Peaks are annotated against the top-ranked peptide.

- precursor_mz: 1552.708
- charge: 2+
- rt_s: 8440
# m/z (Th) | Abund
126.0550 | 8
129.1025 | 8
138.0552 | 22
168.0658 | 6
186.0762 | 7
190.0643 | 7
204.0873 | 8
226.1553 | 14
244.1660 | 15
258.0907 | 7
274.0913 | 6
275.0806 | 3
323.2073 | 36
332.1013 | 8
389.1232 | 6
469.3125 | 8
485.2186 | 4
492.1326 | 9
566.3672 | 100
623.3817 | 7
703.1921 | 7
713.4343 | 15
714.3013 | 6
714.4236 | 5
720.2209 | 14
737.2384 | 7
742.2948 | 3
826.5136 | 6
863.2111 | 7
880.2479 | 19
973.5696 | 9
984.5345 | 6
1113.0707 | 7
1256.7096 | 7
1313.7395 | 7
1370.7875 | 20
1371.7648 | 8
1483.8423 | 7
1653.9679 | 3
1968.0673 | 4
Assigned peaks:
m/z 129.10: y(1)-H2O
m/z 190.06: a(1)
m/z 226.16: y(2)-H2O
m/z 244.17: y(2)
m/z 258.09: C[+57.0215]P internal
m/z 275.08: NC[+57.0215] internal
m/z 323.21: PPK internal
m/z 332.10: b(2)
m/z 389.12: NC[+57.0215]N internal
m/z 469.31: y(4)
m/z 485.22: PGC[+57.0215]GL internal
m/z 492.13: b(3)
m/z 566.37: y(5)
m/z 703.19: b(5)-NH3
m/z 713.43: y(6)
m/z 720.22: b(5)
m/z 826.51: y(7)
m/z 863.21: b(6)-NH3
m/z 880.25: b(6)
m/z 973.57: y(8)
m/z 984.53: y(19)++
m/z 1113.07: y(21)++
m/z 1313.74: y(12)
m/z 1370.79: y(13)
m/z 1483.84: y(14)
m/z 1653.97: y(16)
m/z 1968.07: y(19)
Best hit: [+57.0215]-C[+57.0215]NC[+57.0215]NNC[+57.0215]PC[+57.0215]PGC[+57.0215]GLLGGPSVFIFPPKPK (likely)
Precursor neutral mass: 3103.401 Da

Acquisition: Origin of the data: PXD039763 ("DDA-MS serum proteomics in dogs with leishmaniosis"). Origin (species): Canis lupus familiaris. Conditions of this sample: material: serum; extract: SCX elution 100 mM NH4HCO3. Peptides were generated by digestion with trypsin. The mass spectrometer used for acquisition was Q Exactive.